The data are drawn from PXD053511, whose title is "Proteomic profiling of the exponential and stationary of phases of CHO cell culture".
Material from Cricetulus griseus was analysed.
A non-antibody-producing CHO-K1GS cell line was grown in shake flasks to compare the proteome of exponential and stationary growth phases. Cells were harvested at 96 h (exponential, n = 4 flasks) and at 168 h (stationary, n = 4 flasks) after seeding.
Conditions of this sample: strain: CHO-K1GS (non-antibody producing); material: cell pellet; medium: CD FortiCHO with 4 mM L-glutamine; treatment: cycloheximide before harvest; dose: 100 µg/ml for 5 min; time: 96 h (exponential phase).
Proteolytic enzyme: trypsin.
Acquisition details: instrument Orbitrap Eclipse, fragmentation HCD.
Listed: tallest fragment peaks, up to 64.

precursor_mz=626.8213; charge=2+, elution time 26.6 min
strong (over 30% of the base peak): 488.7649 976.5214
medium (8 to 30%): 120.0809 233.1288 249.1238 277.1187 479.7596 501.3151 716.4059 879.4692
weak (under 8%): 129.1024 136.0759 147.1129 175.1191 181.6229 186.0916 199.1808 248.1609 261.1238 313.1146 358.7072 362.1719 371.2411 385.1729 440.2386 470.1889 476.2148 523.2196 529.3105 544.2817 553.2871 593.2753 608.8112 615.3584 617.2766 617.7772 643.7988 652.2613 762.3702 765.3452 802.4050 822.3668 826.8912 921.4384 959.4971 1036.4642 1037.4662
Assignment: FEPYTNPTKR [secure, 99%]
Formula: C57H85N15O17 | Explained intensity: 83% | Bonds covered: 7 of 9 | Precursor neutral mass: 1251.628 Da
Peak identities:
120.0809 → imm(F)
136.0759 → imm(Y)
175.1191 → y1
233.1288 → PY-CO internal
249.1238 → a2
261.1238 → PY internal
277.1187 → b2
358.7072 → y6++
362.1719 → PYT internal
440.2386 → y7++
476.2148 → PYTN internal
479.7596 → y8-H2O++
488.7649 → y8++
501.3151 → y4
544.2817 → y9-H2O++
553.2871 → y9++
615.3584 → y5
716.4059 → y6
879.4692 → y7
959.4971 → y8-NH3
976.5214 → y8